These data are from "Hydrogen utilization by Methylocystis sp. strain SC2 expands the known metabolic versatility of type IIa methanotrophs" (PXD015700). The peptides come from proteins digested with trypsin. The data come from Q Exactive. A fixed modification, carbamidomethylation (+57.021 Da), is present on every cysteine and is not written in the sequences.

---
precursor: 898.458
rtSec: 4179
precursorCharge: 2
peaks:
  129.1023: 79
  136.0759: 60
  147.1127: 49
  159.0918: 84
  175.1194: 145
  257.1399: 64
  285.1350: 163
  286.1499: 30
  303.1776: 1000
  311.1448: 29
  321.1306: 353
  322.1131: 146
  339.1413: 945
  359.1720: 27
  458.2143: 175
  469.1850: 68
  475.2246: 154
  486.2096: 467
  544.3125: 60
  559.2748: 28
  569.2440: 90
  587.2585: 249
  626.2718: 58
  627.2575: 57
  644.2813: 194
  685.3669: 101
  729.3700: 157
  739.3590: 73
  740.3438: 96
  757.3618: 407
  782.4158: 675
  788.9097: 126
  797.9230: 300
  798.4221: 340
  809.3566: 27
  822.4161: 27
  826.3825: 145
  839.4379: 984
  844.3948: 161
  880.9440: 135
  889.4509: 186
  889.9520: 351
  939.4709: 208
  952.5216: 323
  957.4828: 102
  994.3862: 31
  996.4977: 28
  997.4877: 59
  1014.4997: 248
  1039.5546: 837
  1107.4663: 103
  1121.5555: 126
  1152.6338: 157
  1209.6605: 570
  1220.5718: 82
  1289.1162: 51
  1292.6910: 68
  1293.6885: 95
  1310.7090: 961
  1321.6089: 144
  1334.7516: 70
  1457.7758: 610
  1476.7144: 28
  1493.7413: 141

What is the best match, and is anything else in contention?
SNHFTGLSLGPPLGDQR
Confidence: 0.99

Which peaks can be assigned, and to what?
175.1194,y1
257.1399,int HF-CO
285.1350,int HF
286.1499,y2-NH3
303.1776,y2
311.1448,a3
321.1306,b3-H2O
322.1131,b3-NH3
339.1413,b3
458.2143,a4
469.1850,b4-NH3
475.2246,y4
486.2096,b4
569.2440,b5-H2O
587.2585,b5
626.2718,b6-H2O
627.2575,b6-NH3
644.2813,b6
685.3669,y6
729.3700,a7
739.3590,b7-H2O
740.3438,b7-NH3
757.3618,b7
782.4158,y7
788.9097,y15-H2O 2+
797.9230,y15 2+
798.4221,y15 2+ 13C
822.4161,y8-NH3
826.3825,b8-H2O
839.4379,y8
844.3948,b8
889.4509,parent-H2O 2+
889.9520,parent-NH3 2+
939.4709,b9-H2O
952.5216,y9
957.4828,b9
996.4977,b10-H2O
1014.4997,b10
1039.5546,y10
1152.6338,y11
1209.6605,y12
1292.6910,y13-H2O
1293.6885,y13-NH3
1310.7090,y13
1457.7758,y14
1476.7144,b15-NH3
1493.7413,b15

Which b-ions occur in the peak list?
b3, b4, b5, b6, b7, b8, b9, b10 and b15.

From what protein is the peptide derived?
DUF4331 domain-containing protein (F7D13_12900, A0ABX6ELP8, Methylocystis rosea), residues 2 to 18; number of other genes with the same peptide: 1.

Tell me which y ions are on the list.
y1, y2, y4, y6, y7, y8, y9, y10, y11, y12, y13, y14 and y15.

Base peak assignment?
Peak m/z 303.1776 -> y2: the last 2 residues (QR), charge 1+.